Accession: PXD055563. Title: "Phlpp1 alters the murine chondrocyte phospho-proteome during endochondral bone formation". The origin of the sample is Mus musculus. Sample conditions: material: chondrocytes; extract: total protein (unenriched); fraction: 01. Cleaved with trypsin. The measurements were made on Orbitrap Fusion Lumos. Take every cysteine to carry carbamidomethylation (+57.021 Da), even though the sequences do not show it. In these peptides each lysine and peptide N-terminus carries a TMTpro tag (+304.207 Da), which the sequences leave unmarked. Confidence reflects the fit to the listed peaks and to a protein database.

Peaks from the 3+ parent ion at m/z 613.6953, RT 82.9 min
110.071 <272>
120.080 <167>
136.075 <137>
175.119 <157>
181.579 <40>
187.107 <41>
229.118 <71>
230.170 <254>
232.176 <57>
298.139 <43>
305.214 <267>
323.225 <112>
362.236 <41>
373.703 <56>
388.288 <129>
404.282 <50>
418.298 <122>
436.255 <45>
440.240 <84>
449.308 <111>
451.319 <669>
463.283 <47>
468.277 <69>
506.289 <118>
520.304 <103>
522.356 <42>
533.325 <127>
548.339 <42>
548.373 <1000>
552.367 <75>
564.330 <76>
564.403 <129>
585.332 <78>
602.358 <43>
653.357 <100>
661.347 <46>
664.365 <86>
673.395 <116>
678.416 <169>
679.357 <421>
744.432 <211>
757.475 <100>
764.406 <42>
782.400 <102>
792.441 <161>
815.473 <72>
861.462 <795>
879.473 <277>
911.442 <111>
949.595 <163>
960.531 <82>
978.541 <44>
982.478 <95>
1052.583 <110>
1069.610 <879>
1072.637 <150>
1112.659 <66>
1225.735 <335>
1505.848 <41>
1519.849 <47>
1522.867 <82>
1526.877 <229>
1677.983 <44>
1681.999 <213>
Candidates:
1. GTTDLSVEALPK - 99%
Calculated monoisotopic mass: 1838.0646 Da; Mass error: -0.3 ppm; Intensity explained: 38%; Cleavages seen: 9 of 11; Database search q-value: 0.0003; Protein's organism: Mus musculus; Measured neutral mass: 1838.064 Da; Stretches of unproven order: E8-L10
Fragment assignments: 305.214 cleaved tag, 362.236 b1, 451.319 y1, 463.283 b2, 548.373 y2, 564.330 b3, 661.347 b4-H2O, 679.357 b4, 792.441 b5, 861.462 b6-H2O, 879.473 b6, 960.531 b7-H2O, 978.541 b7